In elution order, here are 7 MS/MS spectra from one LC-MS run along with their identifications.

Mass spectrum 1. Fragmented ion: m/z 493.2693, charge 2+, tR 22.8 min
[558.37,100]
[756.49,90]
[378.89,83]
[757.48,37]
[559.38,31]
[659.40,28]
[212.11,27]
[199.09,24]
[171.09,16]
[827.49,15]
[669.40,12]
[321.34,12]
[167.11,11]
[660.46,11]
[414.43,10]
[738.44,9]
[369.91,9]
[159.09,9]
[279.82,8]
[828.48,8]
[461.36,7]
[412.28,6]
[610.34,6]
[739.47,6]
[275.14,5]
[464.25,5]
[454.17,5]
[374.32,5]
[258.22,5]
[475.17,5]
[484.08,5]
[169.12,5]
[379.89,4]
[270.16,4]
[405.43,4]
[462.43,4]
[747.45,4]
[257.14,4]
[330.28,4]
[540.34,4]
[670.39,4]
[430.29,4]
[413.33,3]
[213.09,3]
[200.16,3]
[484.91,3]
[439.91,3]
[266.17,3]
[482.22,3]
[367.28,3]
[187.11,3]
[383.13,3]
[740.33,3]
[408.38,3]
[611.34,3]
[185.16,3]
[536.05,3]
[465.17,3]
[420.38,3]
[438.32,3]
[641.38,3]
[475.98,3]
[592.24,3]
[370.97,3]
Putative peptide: ASAPTPSVQK, 99%
Explained peaks:
| m/z | ion |
|---|---|
| 275.14 | y2 +QK |
| 374.32 | y3 +V |
| 461.36 | y4 +S |
| 558.37 | y5 +P |
| 279.82 | y5^2 |
| 659.40 | y6 +T |
| 756.49 | y7 +P |
| 378.89 | y7^2 |
| 827.49 | y8 +A |
| 414.43 | y8^2 |
| 159.09 | b2 +AS |
| 257.14 | y2-H2O |
| 258.22 | y2-NH3 |
| 540.34 | y5-H2O |
| 641.38 | y6-H2O |
| 321.34 | y6-H2O^2 |
| 738.44 | y7-H2O |
| 369.91 | y7-H2O^2 |
| 212.11 | b3-H2O |
| 559.38 | y5 isotope |
| 660.46 | y6 isotope |
| 757.48 | y7 isotope |
| 828.48 | y8 isotope |

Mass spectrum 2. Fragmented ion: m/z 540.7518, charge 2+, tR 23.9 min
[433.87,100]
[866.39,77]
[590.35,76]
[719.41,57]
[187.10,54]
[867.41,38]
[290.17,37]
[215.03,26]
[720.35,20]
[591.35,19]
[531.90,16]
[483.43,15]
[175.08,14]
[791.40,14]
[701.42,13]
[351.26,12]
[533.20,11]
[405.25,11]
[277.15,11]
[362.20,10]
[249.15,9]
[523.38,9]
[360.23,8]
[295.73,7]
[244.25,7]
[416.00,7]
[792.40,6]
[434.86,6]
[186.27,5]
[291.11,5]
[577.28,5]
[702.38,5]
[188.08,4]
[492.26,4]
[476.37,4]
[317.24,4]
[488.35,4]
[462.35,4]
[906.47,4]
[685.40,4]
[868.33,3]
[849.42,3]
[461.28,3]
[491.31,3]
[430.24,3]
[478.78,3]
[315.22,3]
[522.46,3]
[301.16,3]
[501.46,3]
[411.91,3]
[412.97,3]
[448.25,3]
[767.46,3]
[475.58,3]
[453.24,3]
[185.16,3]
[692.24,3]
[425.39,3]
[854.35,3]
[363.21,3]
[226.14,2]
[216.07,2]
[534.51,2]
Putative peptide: DVFEGKDDR, 99%
Explained peaks:
| m/z | ion |
|---|---|
| 175.08 | y1 +R |
| 290.17 | y2 +D |
| 405.25 | y3 +D |
| 533.20 | y4 +K |
| 590.35 | y5 +G |
| 719.41 | y6 +E |
| 360.23 | y6^2 |
| 866.39 | y7 +F |
| 433.87 | y7^2 |
| 483.43 | y8^2 +V |
| 215.03 | b2 +DV |
| 362.20 | b3 +F |
| 491.31 | b4 +E |
| 791.40 | b7 +GKD |
| 906.47 | b8 +D |
| 701.42 | y6-H2O |
| 351.26 | y6-H2O^2 |
| 849.42 | y7-NH3 |
| 187.10 | a2 |
| 531.90 | precursor-H2O^2 |
| 363.21 | b3 isotope |
| 591.35 | y5 isotope |
| 720.35 | y6 isotope |
| 792.40 | b7 isotope |
| 867.41 | y7 isotope |

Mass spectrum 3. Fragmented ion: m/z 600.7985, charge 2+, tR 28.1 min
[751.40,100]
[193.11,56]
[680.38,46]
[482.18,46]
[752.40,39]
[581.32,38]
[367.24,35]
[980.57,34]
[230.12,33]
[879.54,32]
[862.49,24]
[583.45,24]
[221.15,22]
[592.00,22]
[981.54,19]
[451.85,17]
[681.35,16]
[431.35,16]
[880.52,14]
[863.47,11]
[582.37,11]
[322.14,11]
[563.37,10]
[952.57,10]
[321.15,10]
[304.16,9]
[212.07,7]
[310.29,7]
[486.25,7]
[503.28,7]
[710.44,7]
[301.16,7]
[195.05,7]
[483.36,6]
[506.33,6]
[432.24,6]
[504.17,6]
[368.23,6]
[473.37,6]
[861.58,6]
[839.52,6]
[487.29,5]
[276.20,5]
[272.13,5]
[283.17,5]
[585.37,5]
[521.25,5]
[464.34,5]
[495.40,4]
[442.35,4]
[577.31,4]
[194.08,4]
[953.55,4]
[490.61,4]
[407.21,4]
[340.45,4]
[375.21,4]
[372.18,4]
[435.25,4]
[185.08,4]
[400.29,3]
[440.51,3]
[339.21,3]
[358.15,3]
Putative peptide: GYTQAVVDGYK, 99%
Explained peaks:
| m/z | ion |
|---|---|
| 310.29 | y2 +YK |
| 367.24 | y3 +G |
| 482.18 | y4 +D |
| 581.32 | y5 +V |
| 680.38 | y6 +V |
| 751.40 | y7 +A |
| 879.54 | y8 +Q |
| 980.57 | y9 +T |
| 221.15 | b2 +GY |
| 322.14 | b3 +T |
| 521.25 | b5 +QA |
| 464.34 | y4-H2O |
| 862.49 | y8-NH3 |
| 431.35 | y8-H2O^2 |
| 304.16 | b3-H2O |
| 503.28 | b5-H2O |
| 193.11 | a2 |
| 563.37 | y5-H2O or y10-H2O^2 |
| 592.00 | precursor-H2O^2 |
| 368.23 | y3 isotope |
| 483.36 | y4 isotope |
| 582.37 | y5 isotope |
| 681.35 | y6 isotope |
| 752.40 | y7 isotope |
| 863.47 | y8-NH3 isotope |
| 880.52 | y8 isotope |
| 981.54 | y9 isotope |

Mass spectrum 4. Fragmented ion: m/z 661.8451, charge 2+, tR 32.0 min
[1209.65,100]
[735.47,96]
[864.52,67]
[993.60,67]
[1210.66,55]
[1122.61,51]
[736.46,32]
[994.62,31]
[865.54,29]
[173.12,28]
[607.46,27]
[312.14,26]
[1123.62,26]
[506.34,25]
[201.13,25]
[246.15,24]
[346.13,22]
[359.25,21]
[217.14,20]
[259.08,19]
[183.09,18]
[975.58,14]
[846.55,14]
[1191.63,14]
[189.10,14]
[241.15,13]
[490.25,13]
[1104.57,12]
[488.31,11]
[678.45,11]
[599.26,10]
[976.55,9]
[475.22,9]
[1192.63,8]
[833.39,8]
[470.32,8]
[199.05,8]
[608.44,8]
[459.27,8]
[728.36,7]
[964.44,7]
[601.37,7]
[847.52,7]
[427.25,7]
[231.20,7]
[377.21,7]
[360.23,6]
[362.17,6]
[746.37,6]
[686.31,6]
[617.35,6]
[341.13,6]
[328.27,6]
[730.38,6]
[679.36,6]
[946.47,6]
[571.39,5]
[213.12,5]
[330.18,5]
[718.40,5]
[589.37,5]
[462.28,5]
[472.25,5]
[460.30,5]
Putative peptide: ISEEEGATFIVK, 99%
Explained peaks:
| m/z | ion |
|---|---|
| 246.15 | y2 +VK |
| 359.25 | y3 +I |
| 506.34 | y4 +F |
| 607.46 | y5 +T |
| 678.45 | y6 +A |
| 735.47 | y7 +G |
| 864.52 | y8 +E |
| 993.60 | y9 +E |
| 1122.61 | y10 +E |
| 1209.65 | y11 +S |
| 201.13 | b2 +IS |
| 330.18 | b3 +E |
| 459.27 | b4 +E |
| 964.44 | b9 |
| 488.31 | y4-H2O |
| 589.37 | y5-H2O |
| 718.40 | y7-NH3 |
| 846.55 | y8-H2O |
| 975.58 | y9-H2O |
| 1104.57 | y10-H2O |
| 1191.63 | y11-H2O |
| 183.09 | b2-H2O |
| 312.14 | b3-H2O |
| 946.47 | b9-H2O |
| 173.12 | a2 |
| 617.35 | a6 |
| 360.23 | y3 isotope |
| 608.44 | y5 isotope |
| 679.36 | y6 isotope |
| 736.46 | y7 isotope |
| 865.54 | y8 isotope |
| 994.62 | y9 isotope |
| 1123.62 | y10 isotope |
| 1210.66 | y11 isotope |

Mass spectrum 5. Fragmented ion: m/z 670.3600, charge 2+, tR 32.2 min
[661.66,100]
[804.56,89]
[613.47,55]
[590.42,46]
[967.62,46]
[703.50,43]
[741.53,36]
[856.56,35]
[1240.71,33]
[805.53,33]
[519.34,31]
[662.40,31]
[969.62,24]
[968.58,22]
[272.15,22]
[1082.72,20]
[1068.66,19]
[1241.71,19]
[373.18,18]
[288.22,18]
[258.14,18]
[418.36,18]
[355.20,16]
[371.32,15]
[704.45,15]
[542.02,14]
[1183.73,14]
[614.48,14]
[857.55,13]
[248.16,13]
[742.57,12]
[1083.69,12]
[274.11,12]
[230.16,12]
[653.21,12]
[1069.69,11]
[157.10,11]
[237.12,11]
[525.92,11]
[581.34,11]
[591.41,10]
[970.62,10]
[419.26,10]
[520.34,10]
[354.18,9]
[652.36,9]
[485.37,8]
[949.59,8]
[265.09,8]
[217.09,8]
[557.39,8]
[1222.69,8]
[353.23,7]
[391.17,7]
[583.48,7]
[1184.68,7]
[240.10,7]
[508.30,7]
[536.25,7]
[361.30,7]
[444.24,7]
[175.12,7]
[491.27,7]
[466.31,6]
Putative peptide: VGDTYTLATGLTK, 99%
Explained peaks:
| m/z | ion |
|---|---|
| 248.16 | y2 +TK |
| 361.30 | y3 +L |
| 418.36 | y4 +G |
| 519.34 | y5 +T |
| 590.42 | y6 +A |
| 703.50 | y7 +L |
| 804.56 | y8 +T |
| 967.62 | y9 +Y |
| 1068.66 | y10 +T |
| 1183.73 | y11 +D |
| 1240.71 | y12 +G |
| 157.10 | b2 +VG |
| 272.15 | b3 +D |
| 373.18 | b4 +T |
| 536.25 | b5 +Y |
| 230.16 | y2-H2O |
| 949.59 | y9-H2O |
| 583.48 | y11-H2O^2 |
| 1222.69 | y12-H2O |
| 355.20 | b4-H2O |
| 508.30 | a5 |
| 661.66 | precursor-H2O^2 |
| 520.34 | y5 isotope |
| 591.41 | y6 isotope |
| 704.45 | y7 isotope |
| 805.53 | y8 isotope |
| 968.58 | y9 isotope |
| 1069.69 | y10 isotope |
| 1184.68 | y11 isotope |
| 1241.71 | y12 isotope |

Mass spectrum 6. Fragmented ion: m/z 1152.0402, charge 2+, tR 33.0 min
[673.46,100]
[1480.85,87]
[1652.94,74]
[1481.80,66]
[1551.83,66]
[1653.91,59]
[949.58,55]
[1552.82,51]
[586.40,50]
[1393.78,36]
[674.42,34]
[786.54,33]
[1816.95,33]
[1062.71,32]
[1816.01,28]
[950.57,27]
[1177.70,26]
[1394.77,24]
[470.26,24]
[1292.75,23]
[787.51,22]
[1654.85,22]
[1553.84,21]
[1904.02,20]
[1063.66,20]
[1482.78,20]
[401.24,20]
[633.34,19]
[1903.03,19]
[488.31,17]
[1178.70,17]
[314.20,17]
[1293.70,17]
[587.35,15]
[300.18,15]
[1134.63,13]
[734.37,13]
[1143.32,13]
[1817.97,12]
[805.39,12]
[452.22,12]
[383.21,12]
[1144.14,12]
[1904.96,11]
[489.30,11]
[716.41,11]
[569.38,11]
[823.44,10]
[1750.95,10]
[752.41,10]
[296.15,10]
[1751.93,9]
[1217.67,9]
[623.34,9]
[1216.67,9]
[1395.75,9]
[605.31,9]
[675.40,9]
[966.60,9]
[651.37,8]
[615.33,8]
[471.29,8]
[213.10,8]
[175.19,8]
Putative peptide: SPDTSYTASTDDIYISPSQVR, 99%
Explained peaks:
| m/z | ion |
|---|---|
| 175.19 | y1 +R |
| 586.40 | y5 |
| 673.46 | y6 +S |
| 786.54 | y7 +I |
| 949.58 | y8 +Y |
| 1062.71 | y9 +I |
| 1177.70 | y10 +D |
| 1292.75 | y11 +D |
| 1393.78 | y12 +T |
| 1480.85 | y13 +S |
| 1551.83 | y14 +A |
| 1652.94 | y15 +T |
| 1816.01 | y16 +Y |
| 1903.03 | y17 +S |
| 300.18 | b3 +SPD |
| 401.24 | b4 +T |
| 488.31 | b5 +S |
| 651.37 | b6 +Y |
| 752.41 | b7 +T |
| 823.44 | b8 +A |
| 569.38 | y5-NH3 |
| 383.21 | b4-H2O |
| 470.26 | b5-H2O |
| 633.34 | b6-H2O |
| 734.37 | b7-H2O |
| 805.39 | b8-H2O |
| 623.34 | a6 |
| 1143.32 | precursor-H2O^2 |
| 471.29 | b5-H2O isotope |
| 587.35 | y5 isotope |
| 674.42 | y6 isotope |
| 950.57 | y8 isotope |
| 1063.66 | y9 isotope |
| 1178.70 | y10 isotope |
| 1293.70 | y11 isotope |
| 1394.77 | y12 isotope |
| 1481.80 | y13 isotope |
| 1552.82 | y14 isotope |
| 1653.91 | y15 isotope |
| 1816.95 | y16 isotope |
| 1904.02 | y17 isotope |

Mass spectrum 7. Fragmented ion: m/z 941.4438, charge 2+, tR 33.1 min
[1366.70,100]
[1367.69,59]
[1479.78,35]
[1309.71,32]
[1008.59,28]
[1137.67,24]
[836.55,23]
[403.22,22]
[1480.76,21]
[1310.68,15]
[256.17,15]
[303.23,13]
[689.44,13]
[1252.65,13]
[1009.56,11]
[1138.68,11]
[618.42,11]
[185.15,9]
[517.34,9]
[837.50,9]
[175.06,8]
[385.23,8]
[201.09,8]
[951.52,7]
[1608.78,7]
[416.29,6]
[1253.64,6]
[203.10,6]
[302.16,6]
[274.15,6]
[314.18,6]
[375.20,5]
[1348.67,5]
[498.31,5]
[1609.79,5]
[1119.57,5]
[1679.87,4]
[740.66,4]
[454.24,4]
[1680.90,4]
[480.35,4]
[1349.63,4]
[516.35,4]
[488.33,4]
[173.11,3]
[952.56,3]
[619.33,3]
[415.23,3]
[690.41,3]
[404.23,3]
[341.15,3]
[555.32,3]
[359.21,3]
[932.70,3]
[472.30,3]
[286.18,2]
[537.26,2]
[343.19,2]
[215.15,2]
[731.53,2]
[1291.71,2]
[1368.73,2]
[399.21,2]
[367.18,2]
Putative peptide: TTAELGGDEGDFATTIGAR, 99%
Explained peaks:
| m/z | ion |
|---|---|
| 303.23 | y3 +GAR |
| 416.29 | y4 +I |
| 517.34 | y5 +T |
| 618.42 | y6 +T |
| 689.44 | y7 +A |
| 836.55 | y8 +F |
| 951.52 | y9 +D |
| 1008.59 | y10 +G |
| 1137.67 | y11 +E |
| 1252.65 | y12 +D |
| 1309.71 | y13 +G |
| 1366.70 | y14 +G |
| 1479.78 | y15 +L |
| 740.66 | y15^2 |
| 203.10 | b2 +TT |
| 274.15 | b3 +A |
| 403.22 | b4 +E |
| 516.35 | b5 +L |
| 286.18 | y3-NH3 |
| 399.21 | y4-NH3 |
| 1119.57 | y11-H2O |
| 1291.71 | y13-H2O |
| 1348.67 | y14-H2O |
| 185.15 | b2-H2O |
| 256.17 | b3-H2O |
| 385.23 | b4-H2O |
| 498.31 | b5-H2O |
| 555.32 | b6-H2O |
| 375.20 | a4 |
| 488.33 | a5 |
| 175.06 | y1 or a2 |
| 932.70 | precursor-H2O^2 |
| 404.23 | b4 isotope |
| 619.33 | y6 isotope |
| 690.41 | y7 isotope |
| 837.50 | y8 isotope |
| 952.56 | y9 isotope |
| 1009.56 | y10 isotope |
| 1138.68 | y11 isotope |
| 1253.64 | y12 isotope |
| 1310.68 | y13 isotope |
| 1367.69 | y14 isotope |
| 1480.76 | y15 isotope |

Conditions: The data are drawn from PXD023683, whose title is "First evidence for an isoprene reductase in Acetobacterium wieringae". Enzyme used for proteolysis: trypsin. Fragmentation was carried out by HCD, with Orbitrap Fusion Lumos as the instrument. Fragment m/z values are accurate only to about 0.5.